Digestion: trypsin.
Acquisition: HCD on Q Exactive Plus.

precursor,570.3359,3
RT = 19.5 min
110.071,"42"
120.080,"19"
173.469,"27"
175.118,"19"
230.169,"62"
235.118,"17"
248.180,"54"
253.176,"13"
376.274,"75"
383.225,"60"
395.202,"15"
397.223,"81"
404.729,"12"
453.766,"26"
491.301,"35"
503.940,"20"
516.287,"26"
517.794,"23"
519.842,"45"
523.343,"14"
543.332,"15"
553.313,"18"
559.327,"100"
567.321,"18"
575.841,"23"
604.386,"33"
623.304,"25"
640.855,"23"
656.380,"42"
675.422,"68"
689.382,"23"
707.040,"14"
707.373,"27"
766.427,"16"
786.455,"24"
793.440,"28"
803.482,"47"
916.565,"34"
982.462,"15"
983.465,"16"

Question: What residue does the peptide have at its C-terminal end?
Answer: It is lysine (K).

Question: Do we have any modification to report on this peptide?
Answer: Yes. To be listed: a TMT 6/10/11-plex tag on the N-terminus and a TMT 6/10/11-plex tag on K11.

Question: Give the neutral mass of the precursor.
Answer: With 1.00728 as the proton mass, (m/z − 1.00728) × 3 = 1707.986 Da.

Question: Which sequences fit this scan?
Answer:
1) (tmt)-SIEPHLQALDK(tmt) (secure)

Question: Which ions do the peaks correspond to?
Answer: imm H at 110.071; whole tag at 230.169; internal PH at 235.118; y1 at 376.274; b5(2+) at 397.223; b6(2+) at 453.766; y2 at 491.301; b7(2+) at 517.794; b8(2+) at 553.313; b3 at 559.327; y8(2+) at 575.841; y3 at 604.386; b4 at 656.380; y4 at 675.422; y5-NH3 at 786.455; b5 at 793.440; y5 at 803.482; y6 at 916.565

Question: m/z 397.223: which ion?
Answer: m/z: 397.223 | Ion: b5(2+) | Description: the first 5 residues (SIEPH), charge 2+

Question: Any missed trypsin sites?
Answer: The peptide contains none.

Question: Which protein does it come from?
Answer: glutamate--tRNA ligase (CTHT_0024950, G0S5P0, Chaetomium thermophilum), residues 19 to 29.

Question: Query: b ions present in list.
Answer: b3, b4, b5, b6, b7 and b8.